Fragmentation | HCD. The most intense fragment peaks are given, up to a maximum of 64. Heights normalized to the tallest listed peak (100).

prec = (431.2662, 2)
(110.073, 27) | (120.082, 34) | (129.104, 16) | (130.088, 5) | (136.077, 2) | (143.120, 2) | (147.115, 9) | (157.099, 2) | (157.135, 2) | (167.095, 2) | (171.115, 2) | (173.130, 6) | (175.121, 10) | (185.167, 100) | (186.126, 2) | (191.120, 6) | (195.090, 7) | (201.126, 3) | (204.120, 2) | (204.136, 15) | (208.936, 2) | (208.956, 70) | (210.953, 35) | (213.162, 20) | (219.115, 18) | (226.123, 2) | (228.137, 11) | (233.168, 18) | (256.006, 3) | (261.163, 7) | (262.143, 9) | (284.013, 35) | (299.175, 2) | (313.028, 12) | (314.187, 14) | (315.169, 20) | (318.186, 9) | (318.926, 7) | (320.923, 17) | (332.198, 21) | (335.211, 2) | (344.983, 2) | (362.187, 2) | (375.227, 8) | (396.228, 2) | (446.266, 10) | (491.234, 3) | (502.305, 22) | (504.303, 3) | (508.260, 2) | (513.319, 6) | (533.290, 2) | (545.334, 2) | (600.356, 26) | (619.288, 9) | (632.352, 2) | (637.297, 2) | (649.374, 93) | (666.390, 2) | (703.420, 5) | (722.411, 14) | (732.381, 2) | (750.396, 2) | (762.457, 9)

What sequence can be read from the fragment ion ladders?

The neutral mass calculated from the precursor m/z 431.2662 and charge 2+ is 860.518 Da.

y series (read from the C-terminus; start 19.018, water plus a proton):
y1 147.115: +128.097 = K
y2 204.136: +57.021 = G
y3 332.198: +128.062 = Q
y5 502.305: +170.107 = perhaps A + V, or G + L/I (order unknown)
y6 649.374: +147.069 = F
y7 762.457: +113.083 = L/I
The whole peptide (MH+) lies 99.07 above the last y ion, matching V

Together the steps give VLF{170.107}QGK, with each open stretch written as its mass. L is written for L/I.

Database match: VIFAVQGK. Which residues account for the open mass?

AV accounts for the 170.107 gap (calc. 170.106).
Its calculated mass is 860.512 Da, and the precursor gives 860.518.

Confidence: 0.99
Peak identities: 120.082 immonium F, 129.104 y1-H2O, 130.088 y1-NH3, 143.120 int(AV-CO), 147.115 y1, 171.115 int(AV), 185.167 a2, 186.126 y2-H2O, 191.120 int(FA-CO), 204.136 y2, 213.162 b2, 219.115 int(FA), 228.137 int(VQ), 233.168 int(IF-CO), 261.163 int(IF), 299.175 int(AVQ), 314.187 y3-H2O, 315.169 y3-NH3, 318.186 int(FAV), 332.198 y3, 502.305 y5, 632.352 y6-NH3, 649.374 y6, 762.457 y7